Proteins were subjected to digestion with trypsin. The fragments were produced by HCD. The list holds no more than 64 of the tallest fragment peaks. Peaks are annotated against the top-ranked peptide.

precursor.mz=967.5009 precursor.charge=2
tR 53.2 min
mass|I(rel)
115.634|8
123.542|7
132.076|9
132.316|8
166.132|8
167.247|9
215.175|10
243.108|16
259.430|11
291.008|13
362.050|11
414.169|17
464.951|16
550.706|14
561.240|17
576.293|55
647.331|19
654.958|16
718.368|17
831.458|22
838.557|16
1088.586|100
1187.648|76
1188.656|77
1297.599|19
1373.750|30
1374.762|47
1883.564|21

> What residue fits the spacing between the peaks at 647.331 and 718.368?
The match is alanine (A): gap 71.037, residue mass 71.037.

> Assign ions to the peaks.
b2 (243.108), b4 (414.169), b5 (561.240), y5 (576.293), y6 (647.331), y7 (718.368), y8 (831.458), y11 (1088.586), y12 (1187.648), y12 M+1 (1188.656), y14 (1373.750), y14 M+1 (1374.762)

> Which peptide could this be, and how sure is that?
{"NQGNFSVVGTVLAATQAEK": "almost certain"}